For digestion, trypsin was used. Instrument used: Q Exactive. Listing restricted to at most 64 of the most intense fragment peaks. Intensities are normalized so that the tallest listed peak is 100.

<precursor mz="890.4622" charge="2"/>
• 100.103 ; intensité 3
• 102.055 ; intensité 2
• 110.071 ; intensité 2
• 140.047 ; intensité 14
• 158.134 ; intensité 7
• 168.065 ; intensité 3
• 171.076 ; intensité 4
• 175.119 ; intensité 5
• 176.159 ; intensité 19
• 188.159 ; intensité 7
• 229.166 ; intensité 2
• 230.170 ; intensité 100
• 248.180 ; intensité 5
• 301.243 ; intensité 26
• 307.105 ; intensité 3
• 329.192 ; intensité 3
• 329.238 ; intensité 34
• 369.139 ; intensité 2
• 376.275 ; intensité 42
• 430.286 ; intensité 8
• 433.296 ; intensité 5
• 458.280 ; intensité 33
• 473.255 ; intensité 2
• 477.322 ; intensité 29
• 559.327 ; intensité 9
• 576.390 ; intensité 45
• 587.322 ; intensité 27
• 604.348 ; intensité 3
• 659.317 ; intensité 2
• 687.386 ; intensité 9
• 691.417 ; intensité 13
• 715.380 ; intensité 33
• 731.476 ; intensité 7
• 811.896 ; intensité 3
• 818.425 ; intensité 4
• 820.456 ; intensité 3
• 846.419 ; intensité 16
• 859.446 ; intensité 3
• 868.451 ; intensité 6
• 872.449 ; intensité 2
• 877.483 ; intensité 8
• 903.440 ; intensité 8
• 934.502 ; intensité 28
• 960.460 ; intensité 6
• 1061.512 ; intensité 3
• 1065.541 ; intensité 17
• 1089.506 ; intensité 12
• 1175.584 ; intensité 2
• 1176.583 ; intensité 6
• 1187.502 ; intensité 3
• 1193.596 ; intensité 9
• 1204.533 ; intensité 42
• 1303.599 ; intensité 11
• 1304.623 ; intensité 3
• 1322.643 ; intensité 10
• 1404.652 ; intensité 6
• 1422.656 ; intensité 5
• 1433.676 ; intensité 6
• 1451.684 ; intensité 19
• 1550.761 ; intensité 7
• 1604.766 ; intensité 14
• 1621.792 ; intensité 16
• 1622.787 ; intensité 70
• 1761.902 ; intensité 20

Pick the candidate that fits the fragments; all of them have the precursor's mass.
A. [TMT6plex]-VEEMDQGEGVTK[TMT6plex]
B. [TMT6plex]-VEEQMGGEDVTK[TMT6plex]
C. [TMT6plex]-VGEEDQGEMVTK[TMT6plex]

Option B. b and y ions matched in the spectrum: 12 for A, 22 for B and 8 for C.

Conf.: firm, 99%
Peak annotations:
ion	m/z
y1 +K[TMT6plex]	376.275
y2 +T	477.322
y3 +V	576.390
y4 +D	691.417
y5 +E	820.456
y6 +G	877.483
y7 +G	934.502
y8 +M	1065.541
y9 +Q	1193.596
y10 +E	1322.643
y11 +E	1451.684
b1 +[TMT6plex]-V	329.238
b2 +E	458.280
b3 +E	587.322
b4 +Q	715.380
b5 +M	846.419
b6 +G	903.440
b7 +G	960.460
b8 +E	1089.506
b9 +D	1204.533
b10 +V	1303.599
b11 +T	1404.652
y9-H2O	1175.584
y9-NH3	1176.583
y10-H2O	1304.623
y11-H2O	1433.676
b9-NH3	1187.502
a1	301.243
a2	430.286
a3	559.327
a4	687.386
a5	818.425
a8	1061.512
Imm-E	102.055
intact tag	230.170